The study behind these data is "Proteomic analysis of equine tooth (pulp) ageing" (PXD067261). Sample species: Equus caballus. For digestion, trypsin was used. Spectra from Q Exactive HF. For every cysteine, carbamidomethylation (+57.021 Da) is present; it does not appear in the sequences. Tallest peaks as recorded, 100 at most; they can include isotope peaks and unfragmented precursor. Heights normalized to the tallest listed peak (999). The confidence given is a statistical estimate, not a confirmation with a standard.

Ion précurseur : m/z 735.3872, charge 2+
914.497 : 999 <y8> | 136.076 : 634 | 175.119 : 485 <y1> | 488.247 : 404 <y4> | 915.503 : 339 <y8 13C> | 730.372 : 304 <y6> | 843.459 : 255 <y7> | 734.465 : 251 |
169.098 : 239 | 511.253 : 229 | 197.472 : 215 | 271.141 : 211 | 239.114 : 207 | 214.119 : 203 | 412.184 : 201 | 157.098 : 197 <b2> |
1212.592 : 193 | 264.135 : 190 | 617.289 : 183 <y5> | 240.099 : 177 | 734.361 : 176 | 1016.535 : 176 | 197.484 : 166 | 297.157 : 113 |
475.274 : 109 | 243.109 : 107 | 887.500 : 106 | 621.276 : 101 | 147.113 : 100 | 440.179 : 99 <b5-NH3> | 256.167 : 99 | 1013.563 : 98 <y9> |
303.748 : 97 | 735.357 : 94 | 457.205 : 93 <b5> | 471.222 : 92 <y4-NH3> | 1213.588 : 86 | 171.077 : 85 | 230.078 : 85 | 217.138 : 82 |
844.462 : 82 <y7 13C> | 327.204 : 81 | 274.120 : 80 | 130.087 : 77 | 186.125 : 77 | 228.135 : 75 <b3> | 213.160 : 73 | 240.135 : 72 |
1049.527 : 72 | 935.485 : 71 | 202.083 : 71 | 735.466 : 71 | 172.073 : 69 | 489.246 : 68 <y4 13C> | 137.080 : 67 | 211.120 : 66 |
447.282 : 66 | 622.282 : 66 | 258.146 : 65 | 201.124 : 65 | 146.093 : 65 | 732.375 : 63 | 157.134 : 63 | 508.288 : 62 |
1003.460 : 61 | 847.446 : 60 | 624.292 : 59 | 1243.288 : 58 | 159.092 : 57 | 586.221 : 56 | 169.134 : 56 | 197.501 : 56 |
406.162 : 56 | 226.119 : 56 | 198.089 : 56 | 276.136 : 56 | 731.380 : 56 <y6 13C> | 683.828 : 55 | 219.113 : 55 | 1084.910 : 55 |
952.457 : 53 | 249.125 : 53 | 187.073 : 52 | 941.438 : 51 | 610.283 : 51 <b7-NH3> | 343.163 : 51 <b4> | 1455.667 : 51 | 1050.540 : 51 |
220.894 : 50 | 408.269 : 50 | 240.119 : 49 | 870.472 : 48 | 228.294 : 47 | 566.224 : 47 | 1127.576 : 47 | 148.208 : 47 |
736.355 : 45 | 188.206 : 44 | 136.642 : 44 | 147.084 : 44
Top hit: VGADNVAIIEPSER
Confidence: confident
Molecular formula: C62H104N18O23
Backbone bonds with an ion: 10 of 13
Protein match: Sulfide:quinone oxidoreductase, mitochondrial (SQOR, F6Y205)
Residues: 66-79
Precursor neutral mass: 1468.760 Da